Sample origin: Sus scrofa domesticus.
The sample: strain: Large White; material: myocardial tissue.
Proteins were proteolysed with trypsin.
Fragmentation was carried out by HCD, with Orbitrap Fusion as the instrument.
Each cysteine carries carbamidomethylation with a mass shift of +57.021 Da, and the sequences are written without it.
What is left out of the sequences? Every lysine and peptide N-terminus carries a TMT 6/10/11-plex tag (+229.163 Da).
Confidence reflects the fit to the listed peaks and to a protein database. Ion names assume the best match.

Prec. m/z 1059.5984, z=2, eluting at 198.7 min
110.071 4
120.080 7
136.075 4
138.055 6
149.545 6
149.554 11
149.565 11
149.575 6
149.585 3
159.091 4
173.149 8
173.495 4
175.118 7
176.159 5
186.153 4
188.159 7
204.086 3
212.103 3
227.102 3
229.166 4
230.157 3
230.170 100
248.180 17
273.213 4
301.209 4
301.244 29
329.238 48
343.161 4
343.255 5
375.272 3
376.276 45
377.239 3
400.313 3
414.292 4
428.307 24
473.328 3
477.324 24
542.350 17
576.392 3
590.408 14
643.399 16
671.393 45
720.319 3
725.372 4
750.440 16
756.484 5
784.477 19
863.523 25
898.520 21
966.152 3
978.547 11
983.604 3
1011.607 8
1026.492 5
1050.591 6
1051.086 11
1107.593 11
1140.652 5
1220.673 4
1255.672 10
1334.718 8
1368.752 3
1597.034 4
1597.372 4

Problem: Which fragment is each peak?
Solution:
mz,ion
376.28,y1 +K
477.32,y2 +T
590.41,y3 +L
750.44,y4 +C
863.52,y5 +L
978.55,y6 +D
1107.59,y7 +E
1220.67,y8 +I
1334.72,y9 +N
329.24,b1 +V
428.31,b2 +V
542.35,b3 +N
671.39,b4 +E
784.48,b5 +I
898.52,b6 +N
1011.61,b7 +I
1140.65,b8 +E
1255.67,b9 +D
1368.75,b10 +L
301.24,a1
400.31,a2
643.40,a4
756.48,a5
983.60,a7
1050.59,precursor-H2O++
1051.09,precursor-NH3++
343.16,internal VNE
230.17,whole tag

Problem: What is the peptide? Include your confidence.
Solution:
1. VVNEINIEDLCLTK	0.99

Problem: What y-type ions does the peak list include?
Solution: y1, y2, y3, y4, y5, y6, y7, y8 and y9.

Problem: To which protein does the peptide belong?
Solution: CDGSH iron-sulfur domain-containing protein 2 (CISD2, F1S108), residues 82 to 95 (other genes whose proteins hold it: 1).